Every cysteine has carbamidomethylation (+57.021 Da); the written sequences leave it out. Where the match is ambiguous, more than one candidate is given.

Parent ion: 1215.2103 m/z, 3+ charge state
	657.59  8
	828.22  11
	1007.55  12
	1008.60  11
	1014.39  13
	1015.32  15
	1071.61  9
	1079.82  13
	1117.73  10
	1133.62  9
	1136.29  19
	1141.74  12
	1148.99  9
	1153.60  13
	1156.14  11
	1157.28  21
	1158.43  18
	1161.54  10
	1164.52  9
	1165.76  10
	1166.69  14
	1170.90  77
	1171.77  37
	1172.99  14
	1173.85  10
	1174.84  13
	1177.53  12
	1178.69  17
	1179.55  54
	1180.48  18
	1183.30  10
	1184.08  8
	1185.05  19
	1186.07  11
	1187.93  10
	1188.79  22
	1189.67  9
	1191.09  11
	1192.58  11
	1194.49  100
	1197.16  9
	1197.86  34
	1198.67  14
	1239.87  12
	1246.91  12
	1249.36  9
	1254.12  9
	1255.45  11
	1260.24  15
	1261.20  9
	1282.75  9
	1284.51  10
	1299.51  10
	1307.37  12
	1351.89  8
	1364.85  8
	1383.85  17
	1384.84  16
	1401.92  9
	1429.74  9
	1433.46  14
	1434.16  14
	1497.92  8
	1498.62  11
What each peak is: 1383.85 -> y23^2+; 1433.46 -> y24^2+; 1079.82 -> y27^3+ or y18^2+; 1007.55 -> b8; 1299.51 -> b10; 1071.61 -> y8
ID: MYIQDKVEEYADEIFDLLDNGAHM(ox)YFCGLK (0.90)
Chemical formula: C163H239N37O52S3
Theoretical neutral mass: 3642.6357 Da
Mass error: -7.3 ppm
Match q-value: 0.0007
Residues the ladder does not order: M1-K6, E9-Y10, A11-A22, H23-K30

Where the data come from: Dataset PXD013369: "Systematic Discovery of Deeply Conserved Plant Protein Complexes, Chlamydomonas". The sample was sourced from Chlamydomonas reinhardtii. Experimental condition: run type: fraction series; strain: UTEX 2337 (cell wall-less); material: whole cells; extract: nuclear extract (CelLytic PN kit); method: size exclusion fractionation (BioSep-SEC-s4000), Orbitrap Fusion; fraction: 34. Protease: trypsin. Fragment masses are of low resolution, good to about 0.5 m/z.